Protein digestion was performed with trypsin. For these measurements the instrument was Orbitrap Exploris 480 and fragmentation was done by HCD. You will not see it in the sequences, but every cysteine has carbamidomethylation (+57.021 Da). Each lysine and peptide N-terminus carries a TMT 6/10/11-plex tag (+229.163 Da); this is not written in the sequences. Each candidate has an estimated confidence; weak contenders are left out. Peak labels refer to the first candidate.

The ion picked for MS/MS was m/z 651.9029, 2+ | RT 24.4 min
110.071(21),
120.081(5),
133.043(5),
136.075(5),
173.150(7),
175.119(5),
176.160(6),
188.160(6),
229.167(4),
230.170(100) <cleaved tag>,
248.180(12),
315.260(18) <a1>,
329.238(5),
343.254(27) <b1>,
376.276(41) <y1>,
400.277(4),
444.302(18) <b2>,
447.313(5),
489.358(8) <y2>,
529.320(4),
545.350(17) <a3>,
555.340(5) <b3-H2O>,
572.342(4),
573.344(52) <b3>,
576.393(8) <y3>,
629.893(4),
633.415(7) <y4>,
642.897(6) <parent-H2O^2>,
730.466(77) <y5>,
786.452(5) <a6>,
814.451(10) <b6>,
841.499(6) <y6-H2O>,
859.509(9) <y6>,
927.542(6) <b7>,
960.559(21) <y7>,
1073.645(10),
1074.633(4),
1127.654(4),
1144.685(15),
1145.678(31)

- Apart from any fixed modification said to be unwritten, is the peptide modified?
  No, none.

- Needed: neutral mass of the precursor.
  Mass (neutral) 1301.791 Da, computed as (m/z − 1.00728) × 2.

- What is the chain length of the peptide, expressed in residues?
  8 residues long.

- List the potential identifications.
  LTEPGSIK (99%)

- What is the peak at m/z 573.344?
  mz=573.344; ion=b3; description=the first 3 residues (LTE), charge 1+

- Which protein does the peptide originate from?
  Collagen alpha-2(IX) chain (COL9A2, Q14055), residues 680 to 687.